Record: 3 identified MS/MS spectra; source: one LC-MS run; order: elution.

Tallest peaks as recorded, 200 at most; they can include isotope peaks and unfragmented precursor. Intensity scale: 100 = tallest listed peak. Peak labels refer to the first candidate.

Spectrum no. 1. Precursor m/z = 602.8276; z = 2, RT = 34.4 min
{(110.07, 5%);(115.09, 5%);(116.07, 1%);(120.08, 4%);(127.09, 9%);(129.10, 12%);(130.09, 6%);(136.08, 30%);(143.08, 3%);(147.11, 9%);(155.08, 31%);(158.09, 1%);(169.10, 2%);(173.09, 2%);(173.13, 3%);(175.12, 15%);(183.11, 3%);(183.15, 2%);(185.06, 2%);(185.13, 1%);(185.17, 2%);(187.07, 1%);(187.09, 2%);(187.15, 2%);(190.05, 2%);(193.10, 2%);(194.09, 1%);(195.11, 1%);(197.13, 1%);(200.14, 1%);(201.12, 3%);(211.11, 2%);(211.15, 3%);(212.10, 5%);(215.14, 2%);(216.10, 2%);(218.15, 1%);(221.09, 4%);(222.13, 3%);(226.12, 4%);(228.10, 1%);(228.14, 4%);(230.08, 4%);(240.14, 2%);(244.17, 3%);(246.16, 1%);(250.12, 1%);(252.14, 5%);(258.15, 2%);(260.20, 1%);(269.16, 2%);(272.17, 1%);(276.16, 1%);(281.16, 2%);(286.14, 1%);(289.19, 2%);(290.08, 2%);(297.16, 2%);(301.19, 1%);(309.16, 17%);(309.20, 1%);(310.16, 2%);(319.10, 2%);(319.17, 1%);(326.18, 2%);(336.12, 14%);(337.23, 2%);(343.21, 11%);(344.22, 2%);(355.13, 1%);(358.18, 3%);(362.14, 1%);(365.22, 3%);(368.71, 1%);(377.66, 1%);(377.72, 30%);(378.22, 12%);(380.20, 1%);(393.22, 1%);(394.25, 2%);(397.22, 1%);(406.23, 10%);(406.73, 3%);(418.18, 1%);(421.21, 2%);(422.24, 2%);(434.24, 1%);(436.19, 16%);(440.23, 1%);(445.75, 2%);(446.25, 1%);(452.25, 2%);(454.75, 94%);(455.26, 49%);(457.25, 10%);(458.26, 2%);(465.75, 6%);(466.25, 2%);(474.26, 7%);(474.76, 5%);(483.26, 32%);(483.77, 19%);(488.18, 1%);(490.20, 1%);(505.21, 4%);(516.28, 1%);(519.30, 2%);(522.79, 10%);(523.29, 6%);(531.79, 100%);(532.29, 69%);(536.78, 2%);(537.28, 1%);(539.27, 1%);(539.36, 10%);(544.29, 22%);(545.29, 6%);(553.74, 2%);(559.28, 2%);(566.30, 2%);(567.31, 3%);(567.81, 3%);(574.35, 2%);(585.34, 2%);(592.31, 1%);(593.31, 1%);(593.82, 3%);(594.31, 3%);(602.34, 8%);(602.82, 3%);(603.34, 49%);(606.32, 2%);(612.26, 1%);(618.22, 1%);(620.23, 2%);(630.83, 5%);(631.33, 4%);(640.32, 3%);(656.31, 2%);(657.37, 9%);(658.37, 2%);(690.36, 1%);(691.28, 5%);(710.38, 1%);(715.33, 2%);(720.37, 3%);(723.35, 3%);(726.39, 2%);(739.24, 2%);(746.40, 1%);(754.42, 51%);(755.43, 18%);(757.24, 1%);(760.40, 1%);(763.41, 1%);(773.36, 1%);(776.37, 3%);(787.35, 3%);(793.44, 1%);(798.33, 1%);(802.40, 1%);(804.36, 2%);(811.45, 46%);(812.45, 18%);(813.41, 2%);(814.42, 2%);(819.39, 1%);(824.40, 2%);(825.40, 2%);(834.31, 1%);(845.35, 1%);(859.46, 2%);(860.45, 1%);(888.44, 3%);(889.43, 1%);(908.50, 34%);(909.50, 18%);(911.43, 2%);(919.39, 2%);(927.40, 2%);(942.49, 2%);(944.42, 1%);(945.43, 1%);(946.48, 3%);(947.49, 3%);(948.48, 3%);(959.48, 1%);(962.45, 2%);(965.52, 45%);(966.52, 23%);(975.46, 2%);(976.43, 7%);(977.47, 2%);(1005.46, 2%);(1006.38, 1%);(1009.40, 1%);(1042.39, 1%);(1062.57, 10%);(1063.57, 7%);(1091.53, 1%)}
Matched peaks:
* 115.09 = a2
* 127.09 = internal-PG-CO
* 143.08 = b2
* 155.08 = internal-PG
* 158.09 = y1-NH3
* 169.10 = internal-AP
* 173.13 = internal-LS-CO
* 175.12 = y1
* 183.11 = internal-LS-H2O
* 183.15 = internal-PL-CO
* 201.12 = internal-LS
* 211.15 = internal-PL
* 212.10 = internal-NP
* 222.13 = b3-H2O
* 226.12 = internal-APG
* 240.14 = b3
* 246.16 = y2
* 252.14 = internal-PGP
* 269.16 = a4
* 297.16 = b4
* 309.16 = internal-PGPG
* 310.16 = internal-PGPG iso1
* 326.18 = y3-NH3
* 343.21 = y3
* 344.22 = y3 iso1
* 365.22 = internal-PGPL
* 368.71 = y7-H2O++
* 377.72 = y7++
* 378.22 = y7++ iso1
* 397.22 = y8-H2O++
* 406.23 = y8++
* 406.73 = y8++ iso1
* 440.23 = y4-NH3
* 445.75 = y9-H2O++
* 452.25 = internal-PGPLS
* 454.75 = y9++
* 455.26 = y9++ iso1
* 457.25 = y4
* 458.26 = y4 iso1
* 474.26 = y10-H2O++
* 474.76 = y10-H2O++ iso1
* 483.26 = y10++
* 483.77 = y10++ iso1
* 519.30 = internal-PGPGPL
* 522.79 = y11-H2O++
* 523.29 = y11-H2O++ iso1
* 531.79 = y11++
* 532.29 = y11++ iso1
* 544.29 = y5
* 545.29 = y5 iso1
* 566.30 = internal-PGPLSN
* 567.31 = y12++
* 567.81 = y12++ iso1
* 593.82 = p-H2O++
* 594.31 = p-H2O++ iso1
* 657.37 = y6
* 658.37 = y6 iso1
* 754.42 = y7
* 755.43 = y7 iso1
* 793.44 = y8-H2O
* 811.45 = y8
* 812.45 = y8 iso1
* 908.50 = y9
* 909.50 = y9 iso1
* 965.52 = y10
* 966.52 = y10 iso1
* 1062.57 = y11
* 1063.57 = y11 iso1
Best hit: AAPGPGPLSNPAR
Estimated probability: 99%

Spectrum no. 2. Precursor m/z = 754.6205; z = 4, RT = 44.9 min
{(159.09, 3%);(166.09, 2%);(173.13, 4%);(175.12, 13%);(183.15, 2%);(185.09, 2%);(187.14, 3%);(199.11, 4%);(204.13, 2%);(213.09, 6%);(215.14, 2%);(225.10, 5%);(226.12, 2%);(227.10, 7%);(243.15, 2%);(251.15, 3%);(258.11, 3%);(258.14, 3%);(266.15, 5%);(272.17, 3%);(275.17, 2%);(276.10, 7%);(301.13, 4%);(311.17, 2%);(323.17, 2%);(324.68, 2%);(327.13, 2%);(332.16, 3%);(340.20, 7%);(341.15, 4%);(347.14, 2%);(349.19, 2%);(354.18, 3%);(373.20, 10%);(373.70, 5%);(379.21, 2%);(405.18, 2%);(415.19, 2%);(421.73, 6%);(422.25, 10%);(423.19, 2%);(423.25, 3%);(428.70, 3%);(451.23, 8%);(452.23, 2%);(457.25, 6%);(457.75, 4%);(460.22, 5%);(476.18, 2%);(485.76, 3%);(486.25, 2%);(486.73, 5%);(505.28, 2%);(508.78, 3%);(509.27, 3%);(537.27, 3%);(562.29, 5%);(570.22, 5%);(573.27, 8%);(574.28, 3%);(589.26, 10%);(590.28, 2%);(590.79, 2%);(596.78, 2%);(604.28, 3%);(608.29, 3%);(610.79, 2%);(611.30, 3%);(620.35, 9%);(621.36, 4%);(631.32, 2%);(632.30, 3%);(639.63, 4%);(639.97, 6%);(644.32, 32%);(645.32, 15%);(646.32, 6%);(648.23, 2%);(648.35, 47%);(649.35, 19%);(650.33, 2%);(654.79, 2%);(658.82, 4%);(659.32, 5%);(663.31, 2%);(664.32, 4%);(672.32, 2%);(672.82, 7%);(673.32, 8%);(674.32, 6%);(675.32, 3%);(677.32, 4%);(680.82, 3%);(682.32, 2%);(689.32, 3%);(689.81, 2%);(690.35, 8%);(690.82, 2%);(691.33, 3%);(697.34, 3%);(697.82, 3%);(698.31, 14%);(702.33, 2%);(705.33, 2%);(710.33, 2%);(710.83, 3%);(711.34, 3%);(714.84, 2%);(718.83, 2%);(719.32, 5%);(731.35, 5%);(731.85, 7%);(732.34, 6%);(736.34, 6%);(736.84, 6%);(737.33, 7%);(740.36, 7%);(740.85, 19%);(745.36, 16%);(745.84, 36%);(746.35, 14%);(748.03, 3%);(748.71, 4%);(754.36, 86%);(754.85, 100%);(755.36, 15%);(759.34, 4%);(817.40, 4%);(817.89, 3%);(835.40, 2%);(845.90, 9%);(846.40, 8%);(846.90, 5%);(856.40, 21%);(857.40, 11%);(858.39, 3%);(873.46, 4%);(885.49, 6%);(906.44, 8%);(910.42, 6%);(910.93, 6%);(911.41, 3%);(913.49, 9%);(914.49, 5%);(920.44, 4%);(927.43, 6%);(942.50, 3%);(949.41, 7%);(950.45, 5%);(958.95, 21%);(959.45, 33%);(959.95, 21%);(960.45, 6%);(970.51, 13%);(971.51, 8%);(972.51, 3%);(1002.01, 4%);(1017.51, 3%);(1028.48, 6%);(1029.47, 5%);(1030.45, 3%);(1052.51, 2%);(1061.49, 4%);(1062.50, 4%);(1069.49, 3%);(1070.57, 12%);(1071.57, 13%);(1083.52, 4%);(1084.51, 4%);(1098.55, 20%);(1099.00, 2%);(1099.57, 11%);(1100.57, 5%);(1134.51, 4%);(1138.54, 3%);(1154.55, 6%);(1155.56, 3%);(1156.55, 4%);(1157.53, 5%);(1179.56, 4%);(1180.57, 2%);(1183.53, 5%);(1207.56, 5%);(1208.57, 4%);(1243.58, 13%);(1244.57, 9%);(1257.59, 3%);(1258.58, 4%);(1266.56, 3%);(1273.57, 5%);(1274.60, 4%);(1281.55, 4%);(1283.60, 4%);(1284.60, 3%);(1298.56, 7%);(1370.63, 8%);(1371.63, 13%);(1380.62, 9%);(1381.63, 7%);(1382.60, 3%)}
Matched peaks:
* 159.09 = imm W
* 175.12 = y1
* 226.12 = internal-PAG
* 251.15 = b5-H2O++
* 266.15 = internal-PPA
* 311.17 = internal-GGPV
* 323.17 = internal-PPAG
* 324.68 = b6++
* 341.15 = internal-PEGG
* 373.20 = b7++
* 373.70 = b7++ iso1
* 421.73 = b8++
* 422.25 = b4
* 423.25 = b4 iso1
* 428.70 = y7++
* 451.23 = internal-PPAGQ
* 452.23 = internal-PPAGQ iso1
* 457.25 = b9++
* 457.75 = b9++ iso1
* 485.76 = b10++
* 573.27 = y4
* 620.35 = a6
* 621.36 = a6 iso1
* 631.32 = b6-NH3
* 639.63 = y18+++
* 644.32 = y5
* 645.32 = y5 iso1
* 646.32 = y5 iso2
* 648.35 = b6
* 649.35 = b6 iso1
* 682.32 = y19+++
* 690.82 = y12++
* 691.33 = b14++
* 711.34 = b15-NH3++
* 731.35 = y13-H2O++
* 731.85 = y13-NH3++
* 740.36 = y13++
* 740.85 = y13++ iso1
* 759.34 = y6
* 817.40 = y15++
* 817.89 = y15++ iso1
* 845.90 = y16++
* 846.40 = y16++ iso1
* 846.90 = y16++ iso2
* 856.40 = y7
* 857.40 = y7 iso1
* 858.39 = y7 iso2
* 885.49 = a9
* 910.42 = y17++
* 910.93 = y17++ iso1
* 913.49 = b9
* 914.49 = b9 iso1
* 927.43 = y8
* 950.45 = y18-NH3++
* 958.95 = y18++
* 959.45 = y18++ iso1
* 959.95 = y18++ iso2
* 960.45 = y18++ iso3
* 970.51 = b10
* 971.51 = b10 iso1
* 972.51 = b10 iso2
* 1028.48 = y9
* 1029.47 = y9 iso1
* 1070.57 = a11
* 1071.57 = a11 iso1
* 1098.55 = b11
* 1138.54 = y10-H2O
* 1156.55 = y10
* 1243.58 = y11
* 1244.57 = y11 iso1
* 1380.62 = y12
* 1381.63 = y12 iso1
Best hit: RPPAPEPPAGQPEGGPVHSQTAPDAPWDR picked at isotope +1
Estimated probability: 99%

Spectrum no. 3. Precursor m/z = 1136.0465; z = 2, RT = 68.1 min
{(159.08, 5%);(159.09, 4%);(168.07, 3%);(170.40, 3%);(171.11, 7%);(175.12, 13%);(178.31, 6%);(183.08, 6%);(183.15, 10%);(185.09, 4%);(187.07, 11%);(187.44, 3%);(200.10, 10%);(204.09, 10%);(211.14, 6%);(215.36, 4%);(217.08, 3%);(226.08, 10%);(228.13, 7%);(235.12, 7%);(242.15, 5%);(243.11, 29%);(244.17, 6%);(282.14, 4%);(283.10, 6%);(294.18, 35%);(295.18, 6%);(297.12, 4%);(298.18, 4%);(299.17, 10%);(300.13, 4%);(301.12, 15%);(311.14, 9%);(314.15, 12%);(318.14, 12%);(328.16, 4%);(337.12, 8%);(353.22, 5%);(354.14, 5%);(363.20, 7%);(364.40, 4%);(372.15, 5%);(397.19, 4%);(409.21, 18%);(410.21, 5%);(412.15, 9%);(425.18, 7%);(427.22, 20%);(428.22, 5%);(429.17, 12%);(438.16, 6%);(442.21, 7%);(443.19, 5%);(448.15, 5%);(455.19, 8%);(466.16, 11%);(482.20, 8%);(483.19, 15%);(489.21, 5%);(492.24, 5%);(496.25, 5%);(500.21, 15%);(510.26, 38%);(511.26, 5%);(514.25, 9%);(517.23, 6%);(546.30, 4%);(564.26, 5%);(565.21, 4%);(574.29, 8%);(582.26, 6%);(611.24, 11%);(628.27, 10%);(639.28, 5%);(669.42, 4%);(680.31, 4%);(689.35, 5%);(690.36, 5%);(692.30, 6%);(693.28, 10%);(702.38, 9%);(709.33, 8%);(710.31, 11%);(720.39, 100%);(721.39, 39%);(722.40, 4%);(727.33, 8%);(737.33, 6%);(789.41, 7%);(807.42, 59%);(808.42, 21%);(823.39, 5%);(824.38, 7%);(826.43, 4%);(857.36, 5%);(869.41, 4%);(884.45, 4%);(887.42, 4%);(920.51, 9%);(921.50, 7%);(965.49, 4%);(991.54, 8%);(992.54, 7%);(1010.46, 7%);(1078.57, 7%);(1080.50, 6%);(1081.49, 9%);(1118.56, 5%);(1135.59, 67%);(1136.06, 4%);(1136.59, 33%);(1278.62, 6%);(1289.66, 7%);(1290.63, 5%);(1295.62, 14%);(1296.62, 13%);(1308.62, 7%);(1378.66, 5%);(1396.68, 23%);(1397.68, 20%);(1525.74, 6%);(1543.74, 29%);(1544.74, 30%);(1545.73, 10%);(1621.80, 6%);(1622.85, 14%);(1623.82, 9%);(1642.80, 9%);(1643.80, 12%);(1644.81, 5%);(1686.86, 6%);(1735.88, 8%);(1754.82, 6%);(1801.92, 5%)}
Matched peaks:
* 159.08 = a2
* 183.15 = internal-PI-CO
* 185.09 = internal-SP
* 187.07 = b2
* 200.10 = internal-QA
* 211.14 = internal-PI
* 217.08 = internal-TD
* 228.13 = internal-QV
* 243.11 = internal-NQ
* 283.10 = b3-H2O
* 294.18 = y2
* 295.18 = y2 iso1
* 298.18 = internal-LSP
* 299.17 = internal-AQV
* 301.12 = b3
* 314.15 = internal-NQA
* 328.16 = internal-QAQ
* 354.14 = internal-ENQ-H2O
* 372.15 = internal-ENQ
* 409.21 = y3
* 410.21 = y3 iso1
* 412.15 = b4-NH3
* 427.22 = internal-PITD
* 428.22 = internal-PITD iso1
* 429.17 = b4
* 443.19 = internal-ENQA
* 482.20 = b5-H2O
* 483.19 = b5-NH3
* 492.24 = y4-H2O
* 500.21 = b5
* 510.26 = y4
* 511.26 = y4 iso1
* 574.29 = internal-PITDF
* 611.24 = b6-NH3
* 628.27 = b6
* 702.38 = y6-H2O
* 709.33 = b7-H2O
* 710.31 = b7-NH3
* 720.39 = y6
* 721.39 = y6 iso1
* 722.40 = y6 iso2
* 727.33 = b7
* 789.41 = y7-H2O
* 807.42 = y7
* 808.42 = y7 iso1
* 920.51 = y8
* 991.54 = y9
* 992.54 = y9 iso1
* 1078.57 = y10
* 1118.56 = y11-NH3
* 1278.62 = y12-NH3
* 1295.62 = y12
* 1296.62 = y12 iso1
* 1378.66 = y13-H2O
* 1396.68 = y13
* 1397.68 = y13 iso1
* 1525.74 = y14-H2O
* 1543.74 = y14
* 1544.74 = y14 iso1
* 1642.80 = y15
* 1643.80 = y15 iso1
* 1644.81 = y15 iso2
Best hit: GENQAQVFTC[Carbamidomethyl]GSALSPITDFK picked at isotope +1
Estimated probability: 99%

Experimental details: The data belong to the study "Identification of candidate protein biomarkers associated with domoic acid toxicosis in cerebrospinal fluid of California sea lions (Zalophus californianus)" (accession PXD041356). In terms of species, the sample is from Zalophus californianus. Proteomics of cerebrospinal fluid from stranded California sea lions to find candidate biomarkers of domoic acid toxicosis. Animals were grouped as acute toxicosis (n=8), chronic toxicosis (n=19) or no toxicosis (n=13), with 40 post-mortem CSF samples analysed label-free. Experimental condition: material: cerebrospinal fluid; setting: stranded animals in rehabilitation, collected post-mortem. The protein sample was treated with trypsin for digestion. MS instrument: Orbitrap Fusion Lumos.